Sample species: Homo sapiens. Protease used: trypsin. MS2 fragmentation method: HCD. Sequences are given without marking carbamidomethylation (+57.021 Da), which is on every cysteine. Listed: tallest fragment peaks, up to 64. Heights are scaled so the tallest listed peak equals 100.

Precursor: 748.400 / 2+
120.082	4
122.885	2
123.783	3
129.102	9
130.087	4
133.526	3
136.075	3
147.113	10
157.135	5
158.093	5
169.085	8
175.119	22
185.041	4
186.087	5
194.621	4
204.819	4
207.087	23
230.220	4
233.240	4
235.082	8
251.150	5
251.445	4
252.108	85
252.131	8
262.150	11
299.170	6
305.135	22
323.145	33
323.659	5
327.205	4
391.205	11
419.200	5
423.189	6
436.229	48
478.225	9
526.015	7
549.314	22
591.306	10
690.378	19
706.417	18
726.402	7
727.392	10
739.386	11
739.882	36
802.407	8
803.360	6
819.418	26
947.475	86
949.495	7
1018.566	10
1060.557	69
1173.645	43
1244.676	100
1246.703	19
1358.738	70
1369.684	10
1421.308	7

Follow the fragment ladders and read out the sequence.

At charge 2+, a precursor m/z of 748.400 gives a neutral mass of 1494.785 Da.

Reading the y ions from the C-terminus, with water plus a proton (19.018) as the start:
y1 175.119: +156.101 = R
y2 262.150: +87.031 = S
y4 478.225: +216.075 = perhaps D + T, or E + S (order unknown)
y5 591.306: +113.081 = L/I
y6 690.378: +99.072 = V
y7 819.418: +129.040 = E
y8 947.475: +128.057 = Q
y9 1060.557: +113.082 = L/I
y10 1173.645: +113.088 = L/I
y11 1244.676: +71.031 = A
y12 1358.738: +114.062 = N
Remaining mass between the last y ion and MH+: 137.05 = H

b ladder, starting at 1.007 for a proton, read from the N-terminus:
b2 252.108: +251.101 = perhaps H + N (order unknown)
b3 323.145: +71.037 = A
b4 436.229: +113.084 = L/I
b5 549.314: +113.085 = L/I
b? 1018.566: +469.252 = a gap, left open

Putting the steps together: HNALLQEVL{216.075}SR. This is not a full sequence. I and L are not distinguished.

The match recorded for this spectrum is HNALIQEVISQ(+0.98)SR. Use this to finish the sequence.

Gap 216.075 -> SQ(+0.98) (216.075)
The peptide's calculated mass is 1494.779 Da.

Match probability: 0.99
Peak assignments: y1-NH3 = 158.093 | y1 = 175.119 | NA internal = 186.087 | b2-NH3 = 235.082 | b2 = 252.108 | y2 = 262.150 | NAL internal = 299.170 | b3-H2O = 305.135 | b3 = 323.145 | b4-NH3 = 419.200 | b4 = 436.229 | y4 = 478.225 | b5 = 549.314 | y5 = 591.306 | y6 = 690.378 | prec-H2O^2 = 739.386 | prec-NH3^2 = 739.882 | y7 = 819.418 | y8 = 947.475 | b9 = 1018.566 | y9 = 1060.557 | y10 = 1173.645 | y11 = 1244.676 | y12 = 1358.738